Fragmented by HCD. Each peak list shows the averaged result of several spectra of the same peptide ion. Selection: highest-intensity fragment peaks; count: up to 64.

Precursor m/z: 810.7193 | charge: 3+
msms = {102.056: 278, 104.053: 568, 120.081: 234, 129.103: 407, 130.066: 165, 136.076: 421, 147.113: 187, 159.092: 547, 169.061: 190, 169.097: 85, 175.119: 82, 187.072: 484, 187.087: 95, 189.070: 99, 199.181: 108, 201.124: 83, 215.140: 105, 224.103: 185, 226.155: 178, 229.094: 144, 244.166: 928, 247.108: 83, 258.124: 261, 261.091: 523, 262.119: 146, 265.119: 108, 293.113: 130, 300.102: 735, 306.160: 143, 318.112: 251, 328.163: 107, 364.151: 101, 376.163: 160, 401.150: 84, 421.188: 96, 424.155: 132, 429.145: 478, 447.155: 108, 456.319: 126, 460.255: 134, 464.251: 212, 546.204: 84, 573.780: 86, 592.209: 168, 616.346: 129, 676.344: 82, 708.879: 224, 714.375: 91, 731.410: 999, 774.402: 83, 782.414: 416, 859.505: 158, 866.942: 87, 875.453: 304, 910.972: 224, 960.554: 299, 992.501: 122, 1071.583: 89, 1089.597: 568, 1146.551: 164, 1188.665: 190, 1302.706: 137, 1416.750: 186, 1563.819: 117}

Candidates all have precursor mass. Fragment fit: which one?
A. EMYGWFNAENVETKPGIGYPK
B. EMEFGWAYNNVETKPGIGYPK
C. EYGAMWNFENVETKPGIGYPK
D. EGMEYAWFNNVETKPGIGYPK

Selected: D, EGMEYAWFNNVETKPGIGYPK. b and y ion matches: 11 for A, 12 for B, 11 for C and 19 for D.

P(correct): 99%
Marked peaks: 731.410 (y7) | 244.166 (y2) | 300.102 (b3-H2O) | 104.053 (imm(M)) | 1089.597 (y10) | 159.092 (imm(W)) | 261.091 (int ME) | 187.072 (b2) | 429.145 (b4-H2O) | 136.076 (imm(Y)) | 782.414 (y14++) | 129.103 (y1-H2O) | 875.453 (y15++) | 960.554 (y9) | 102.056 (a1) | 258.124 (int AW) | 318.112 (b3) | 120.081 (imm(F)) | 910.972 (y16++) | 708.879 (y13++) | 464.251 (y4) | 169.061 (b2-H2O) | 1188.665 (y11) | 147.113 (y1) | 1416.750 (y13) | 226.155 (y2-H2O) | 592.209 (b5-H2O) | 376.163 (int FNN) | 859.505 (y8) | 262.119 (int FN) | 229.094 (int NN) | 1302.706 (y12) | 424.155 (int MEY) | 293.113 (int EY) | 992.501 (y17++) | 1563.819 (y14) | 265.119 (int EY-CO) | 447.155 (b4) | 328.163 (int NNV) | 364.151 (int EYA) | 189.070 (int GM) | 421.188 (int YAW) | 1071.583 (y10-H2O) | 866.942 (y15-NH3++)